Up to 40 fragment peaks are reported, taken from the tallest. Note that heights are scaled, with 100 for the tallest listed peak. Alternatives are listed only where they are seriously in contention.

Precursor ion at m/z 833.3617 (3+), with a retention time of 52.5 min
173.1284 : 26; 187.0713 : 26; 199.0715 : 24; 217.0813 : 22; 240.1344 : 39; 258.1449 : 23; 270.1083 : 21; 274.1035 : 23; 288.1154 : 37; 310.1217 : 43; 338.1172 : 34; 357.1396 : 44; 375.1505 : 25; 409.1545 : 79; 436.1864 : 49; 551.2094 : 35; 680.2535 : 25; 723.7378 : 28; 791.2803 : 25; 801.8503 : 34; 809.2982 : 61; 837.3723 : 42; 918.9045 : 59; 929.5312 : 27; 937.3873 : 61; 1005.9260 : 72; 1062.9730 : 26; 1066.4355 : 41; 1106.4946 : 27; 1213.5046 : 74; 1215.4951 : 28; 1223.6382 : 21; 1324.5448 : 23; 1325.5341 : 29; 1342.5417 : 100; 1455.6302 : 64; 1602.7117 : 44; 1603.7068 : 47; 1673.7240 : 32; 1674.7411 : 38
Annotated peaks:
y3+ 436.1864
y4+ 551.2094
y5+ 680.2535
y6+ 809.2982
y7+ 937.3873
y8+ 1066.4355
y9+ 1213.5046
y10+ 1342.5417
y11+ 1455.6302
y12+ 1602.7117
y12++ 801.8503
y13+ 1673.7240
y13++ 837.3723
y14++ 918.9045
y15++ 1005.9260
b3+ 288.1154
b4+ 375.1505
y2-H2O+ 258.1449
y6-H2O+ 791.2803
y10-H2O+ 1324.5448
y10-NH3+ 1325.5341
b3-H2O+ 270.1083
b4-H2O+ 357.1396
int GE 187.0713
int ES-H2O 199.0715
int ES 217.0813
int GES 274.1035
int C[+71.0371]Y-CO 310.1217
int C[+71.0371]Y 338.1172
int C[+71.0371]YA 409.1545
y12+ isotope 1603.7068
y13+ isotope 1674.7411
Call: TGESLC[+71.0371]YAFIEFEKEEDC[+57.0215]EK
Confidence: high
Theoretical neutral mass: 2497.0665 Da
Share of listed intensity explained: 86%
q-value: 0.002
Order not fixed by the main ion series: T1-E3, C18-K20

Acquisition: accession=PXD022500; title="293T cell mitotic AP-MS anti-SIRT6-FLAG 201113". Sample origin: Homo sapiens. Sample conditions: strain: HEK293T; material: cells; treatment: paclitaxel (mitotic arrest); time: mitosis; medium: DMEM with 10% fetal bovine serum; extract: anti-FLAG immunoprecipitation, in-gel digest. Proteolysis was carried out with trypsin. Precursors were fragmented using HCD; instrument: Q Exactive HF.